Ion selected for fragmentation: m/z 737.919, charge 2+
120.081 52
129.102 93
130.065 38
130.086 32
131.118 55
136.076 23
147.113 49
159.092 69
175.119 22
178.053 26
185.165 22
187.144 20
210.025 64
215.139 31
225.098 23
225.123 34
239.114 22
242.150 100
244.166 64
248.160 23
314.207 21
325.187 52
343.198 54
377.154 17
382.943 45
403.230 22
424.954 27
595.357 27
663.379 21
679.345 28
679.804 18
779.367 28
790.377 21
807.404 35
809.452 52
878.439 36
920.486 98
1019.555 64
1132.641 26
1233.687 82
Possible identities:
  LQTLVLQQCSITK	0.99
Molecular formula: C64H115N17O20S | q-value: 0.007 | Source protein: NACHT, LRR and PYD domains-containing protein 7 (NLRP7, Q8WX94) | Organism: Homo sapiens | Order not shown by the fragments: L1-Q2, Q8-I11
Annotation: y1+ 147.113, y2+ 248.160, y6+ 679.345, y7+ 807.404, y8+ 920.486, y9+ 1019.555, y10+ 1132.641, y11+ 1233.687, b2+ 242.150, b3+ 343.198, y1-H2O+ 129.102, y1-NH3+ 130.086, y7-NH3+ 790.377, b2-NH3+ 225.123, b3-H2O+ 325.187, int(TL-CO) 187.144, int(TL) 215.139, int(TLV) 314.207

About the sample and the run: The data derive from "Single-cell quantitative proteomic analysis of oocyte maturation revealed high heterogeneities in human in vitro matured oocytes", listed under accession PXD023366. Source organism: Homo sapiens. Recorded for this sample: material: oocyte (single cell); time: germinal vesicle stage; treatment: none (immature). The digestion used trypsin. The spectra come from Q Exactive HF, and fragmentation was by HCD.